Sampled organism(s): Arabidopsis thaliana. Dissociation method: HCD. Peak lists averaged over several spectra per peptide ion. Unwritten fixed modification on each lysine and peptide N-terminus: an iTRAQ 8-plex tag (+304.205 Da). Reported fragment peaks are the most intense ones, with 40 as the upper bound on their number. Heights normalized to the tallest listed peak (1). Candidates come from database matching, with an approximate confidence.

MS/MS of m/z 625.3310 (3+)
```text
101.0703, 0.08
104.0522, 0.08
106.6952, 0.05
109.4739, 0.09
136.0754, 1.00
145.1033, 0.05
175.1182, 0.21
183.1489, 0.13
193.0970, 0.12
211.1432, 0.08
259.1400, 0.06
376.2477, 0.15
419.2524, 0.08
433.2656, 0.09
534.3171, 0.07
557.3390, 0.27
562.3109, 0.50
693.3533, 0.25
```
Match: AGEMLYGYQPLATR
Certainty: 90%
PTMs: only the fixed ones; Chemical formula: C77[13C]7H132N21[15N]O24S; Matched intensity: 88%; Order taken from the database: L5-Q9, P10-T13
Interpreted peaks: immonium Y at 136.0754 | b3 at 562.3109 | y5 at 557.3390 | b4 at 693.3533 | y1 at 175.1182 | b1 at 376.2477 | internal-PL-28 at 183.1489 | b2 at 433.2656 | immonium Q at 101.0703 | internal-PL at 211.1432 | immonium M at 104.0522 | a3 at 534.3171 | y2-17 at 259.1400